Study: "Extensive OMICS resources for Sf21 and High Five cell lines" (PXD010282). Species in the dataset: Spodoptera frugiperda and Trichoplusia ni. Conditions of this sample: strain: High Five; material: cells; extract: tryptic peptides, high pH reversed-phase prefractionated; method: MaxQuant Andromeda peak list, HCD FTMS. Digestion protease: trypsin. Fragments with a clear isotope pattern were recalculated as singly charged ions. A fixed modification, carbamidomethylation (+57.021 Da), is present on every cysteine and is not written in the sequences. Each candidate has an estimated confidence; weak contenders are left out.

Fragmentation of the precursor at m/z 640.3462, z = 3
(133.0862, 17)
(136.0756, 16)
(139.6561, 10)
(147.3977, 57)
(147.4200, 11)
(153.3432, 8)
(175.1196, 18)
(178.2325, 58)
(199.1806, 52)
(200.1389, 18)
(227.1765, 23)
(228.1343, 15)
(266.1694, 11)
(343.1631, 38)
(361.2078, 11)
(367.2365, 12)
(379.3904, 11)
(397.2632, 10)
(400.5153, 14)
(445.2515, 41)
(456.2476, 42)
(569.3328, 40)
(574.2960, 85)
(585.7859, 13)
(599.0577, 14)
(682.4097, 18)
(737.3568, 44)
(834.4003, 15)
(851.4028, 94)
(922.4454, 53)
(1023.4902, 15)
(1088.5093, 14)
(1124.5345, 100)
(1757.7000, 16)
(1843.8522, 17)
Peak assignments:
| m/z | ion |
|---|---|
| 175.1196 | y1+ |
| 445.2515 | y4+ |
| 574.2960 | y5+ |
| 737.3568 | y6+ |
| 851.4028 | y7+ |
| 922.4454 | y8+ |
| 1023.4902 | y9+ |
| 1124.5345 | y10+ |
| 227.1765 | b2+ |
| 569.3328 | b5+ |
| 682.4097 | b6+ |
| 199.1806 | a2+ |
| 200.1389 | internal-NL-CO |
| 228.1343 | internal-NL |
| 343.1631 | internal-LDN |
| 456.2476 | internal-LLDN |
| 136.0756 | immonium Y |
Candidate sequences:
1. ILLDNLITTANYEQAAR (99%)
Formula: C84H139N23O28 | Monoisotopic mass: 1918.0160 Da | Share of listed intensity explained: 69% | Bond coverage: 11 of 16 | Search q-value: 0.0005 | Protein's organism: Trichoplusia ni | Measured neutral mass: 1918.017 Da | Termini: one end was not made by the enzyme | Residues whose order the peaks leave open: L3-N5, Q14-A16